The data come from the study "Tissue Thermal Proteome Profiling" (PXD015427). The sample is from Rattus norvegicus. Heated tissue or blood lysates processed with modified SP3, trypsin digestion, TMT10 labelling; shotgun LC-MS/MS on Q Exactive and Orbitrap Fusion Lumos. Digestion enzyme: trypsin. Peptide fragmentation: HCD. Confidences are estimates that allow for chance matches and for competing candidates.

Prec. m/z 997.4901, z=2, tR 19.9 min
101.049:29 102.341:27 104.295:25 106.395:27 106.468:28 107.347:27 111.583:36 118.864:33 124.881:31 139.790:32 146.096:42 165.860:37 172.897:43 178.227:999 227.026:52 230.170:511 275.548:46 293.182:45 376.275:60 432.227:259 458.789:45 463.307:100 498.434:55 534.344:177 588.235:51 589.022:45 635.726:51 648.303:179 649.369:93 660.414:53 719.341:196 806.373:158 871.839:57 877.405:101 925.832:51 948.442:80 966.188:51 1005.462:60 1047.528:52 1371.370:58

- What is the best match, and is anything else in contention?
  1. (tmt)-SDSEASAAGPQDDASK(tmt): 99%

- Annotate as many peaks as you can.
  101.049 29 ?
102.341 27 ?
104.295 25 ?
106.395 27 ?
106.468 28 ?
107.347 27 ?
111.583 36 ?
118.864 33 ?
124.881 31 ?
139.790 32 ?
146.096 42 ?
165.860 37 ?
172.897 43 ?
178.227 999 ?
227.026 52 ?
230.170 511 intact tag
275.548 46 ?
293.182 45 ?
376.275 60 y1
432.227 259 b2
458.789 45 ?
463.307 100 y2
498.434 55 ?
534.344 177 y3
588.235 51 ?
589.022 45 ?
635.726 51 ?
648.303 179 b4
649.369 93 y4
660.414 53 ?
719.341 196 b5
806.373 158 b6
871.839 57 ?
877.405 101 b7
925.832 51 ?
948.442 80 b8
966.188 51 ?
1005.462 60 b9
1047.528 52 ?
1371.370 58 ?

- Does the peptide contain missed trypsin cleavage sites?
  Missed cleavages: none.

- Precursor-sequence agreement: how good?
  Compared with the calculated m/z (997.4894), the error amounts to +0.7 ppm.